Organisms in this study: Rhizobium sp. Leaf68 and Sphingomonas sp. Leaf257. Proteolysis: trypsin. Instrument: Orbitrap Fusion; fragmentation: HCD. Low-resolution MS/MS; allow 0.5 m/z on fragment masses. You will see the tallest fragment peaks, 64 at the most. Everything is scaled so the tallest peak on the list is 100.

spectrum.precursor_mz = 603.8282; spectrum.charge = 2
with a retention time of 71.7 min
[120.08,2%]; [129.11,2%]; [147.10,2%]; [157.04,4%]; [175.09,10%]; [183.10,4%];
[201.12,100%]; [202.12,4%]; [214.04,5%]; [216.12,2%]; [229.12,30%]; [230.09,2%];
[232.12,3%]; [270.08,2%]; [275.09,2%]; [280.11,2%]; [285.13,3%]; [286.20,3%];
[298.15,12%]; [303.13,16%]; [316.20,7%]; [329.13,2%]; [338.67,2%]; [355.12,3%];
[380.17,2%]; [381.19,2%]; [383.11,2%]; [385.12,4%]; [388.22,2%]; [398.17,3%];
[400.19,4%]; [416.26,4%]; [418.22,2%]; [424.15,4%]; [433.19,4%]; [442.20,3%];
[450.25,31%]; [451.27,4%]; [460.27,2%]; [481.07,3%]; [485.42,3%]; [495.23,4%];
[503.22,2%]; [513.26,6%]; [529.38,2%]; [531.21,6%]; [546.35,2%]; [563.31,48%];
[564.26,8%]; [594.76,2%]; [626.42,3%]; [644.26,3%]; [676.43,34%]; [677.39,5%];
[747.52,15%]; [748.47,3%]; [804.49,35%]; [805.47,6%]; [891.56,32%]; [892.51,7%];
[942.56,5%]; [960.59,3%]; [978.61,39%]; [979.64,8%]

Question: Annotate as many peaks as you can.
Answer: 120.08 = Imm-F, 157.04 = y1-H2O, 175.09 = y1, 201.12 = a2, 229.12 = b2, 285.13 = y2-H2O, 298.15 = b3-H2O, 303.13 = y2, 316.20 = b3, 385.12 = b4-H2O, 433.19 = y3-NH3, 442.20 = b5-H2O, 450.25 = y3, 451.27 = y3 isotope, 460.27 = b5, 503.22 = a6, 513.26 = b6-H2O, 531.21 = b6, 563.31 = y4, 564.26 = y4 isotope, 626.42 = b7-H2O, 644.26 = b7, 676.43 = y5, 677.39 = y5 isotope, 747.52 = y6, 748.47 = y6 isotope, 804.49 = y7, 805.47 = y7 isotope, 891.56 = y8, 892.51 = y8 isotope, 960.59 = y9-H2O, 978.61 = y9, 979.64 = y9 isotope

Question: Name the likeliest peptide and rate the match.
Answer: {"DLSSGAILFQR": "99%"}

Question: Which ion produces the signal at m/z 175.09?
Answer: Ion y1 is the peak at m/z 175.09: the last residue (R), charge 1+.